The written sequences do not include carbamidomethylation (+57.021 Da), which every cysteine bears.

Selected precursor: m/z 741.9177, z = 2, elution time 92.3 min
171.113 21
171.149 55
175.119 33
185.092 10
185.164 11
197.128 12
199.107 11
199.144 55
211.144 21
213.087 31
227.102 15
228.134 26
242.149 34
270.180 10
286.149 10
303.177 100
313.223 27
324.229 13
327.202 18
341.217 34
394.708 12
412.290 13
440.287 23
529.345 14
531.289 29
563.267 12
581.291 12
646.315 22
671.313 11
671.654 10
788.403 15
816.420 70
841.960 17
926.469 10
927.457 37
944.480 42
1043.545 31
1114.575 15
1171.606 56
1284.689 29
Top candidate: VVLGAVQGIDLDQR 0.99
Chemical formula: C64H111N19O21
Theoretical neutral mass: 1481.8202 Da
Matched intensity: 74%
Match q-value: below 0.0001
Source protein: Selenide,water dikinase, putative (SPO2899, Q5LPE9)
Protein's organism: Ruegeria pomeroyi
Neutral mass: 1481.821 Da
Stretches of unproven order: G8-I9, L11-D12
Peak assignments:
* 171.113 = int. LG
* 171.149 = a2
* 175.119 = y1
* 199.144 = b2
* 228.134 = int. VQ
* 242.149 = int. LGA
* 270.180 = int. VLG
* 286.149 = y2-NH3
* 303.177 = y2
* 341.217 = int. VLGA
* 412.290 = a5
* 440.287 = b5
* 531.289 = y4
* 646.315 = y5
* 816.420 = y7
* 926.469 = y8-H2O
* 927.457 = y8-NH3
* 944.480 = y8
* 1043.545 = y9
* 1114.575 = y10
* 1171.606 = y11
* 1284.689 = y12

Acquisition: Species listed for the study: Alteromonas macleodii and Ruegeria pomeroyi DSS-3. Experimental condition: strain: DSS-3; material: cells; medium: acetate. Cleaved with trypsin. These spectra were measured on Orbitrap Fusion.